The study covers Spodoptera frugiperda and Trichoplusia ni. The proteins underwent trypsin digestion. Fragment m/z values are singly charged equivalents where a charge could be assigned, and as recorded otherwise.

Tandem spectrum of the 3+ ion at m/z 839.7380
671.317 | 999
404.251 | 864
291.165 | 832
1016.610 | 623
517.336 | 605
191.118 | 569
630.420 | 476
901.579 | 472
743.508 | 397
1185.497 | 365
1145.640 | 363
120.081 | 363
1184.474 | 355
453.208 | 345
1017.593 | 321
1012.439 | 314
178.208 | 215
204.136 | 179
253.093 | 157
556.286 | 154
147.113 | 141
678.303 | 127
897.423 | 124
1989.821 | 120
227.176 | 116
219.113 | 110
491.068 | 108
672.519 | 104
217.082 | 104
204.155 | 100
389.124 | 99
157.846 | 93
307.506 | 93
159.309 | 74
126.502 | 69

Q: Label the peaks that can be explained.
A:
- 147.113: y1 +K
- 204.136: y2 +G
- 291.165: y3 +S
- 404.251: y4 +L
- 517.336: y5 +L
- 630.420: y6 +I
- 743.508: y7 +I
- 901.579: y9 +GT
- 1016.610: y10 +D
- 1145.640: y11 +E
- 219.113: b2 +AF
- 556.286: b5 +SLH
- 671.317: b6 +D
- 897.423: b8 +PE
- 1012.439: b9 +D
- 1184.474: b11 +GD
- 191.118: a2
- 217.082: internal DT
- 227.176: internal II
- 253.093: internal HD
- 453.208: internal SLHD
- 120.081: imm. F

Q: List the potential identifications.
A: {"AFSLHDPEDGDTSEDGTIILLSGK": 0.99}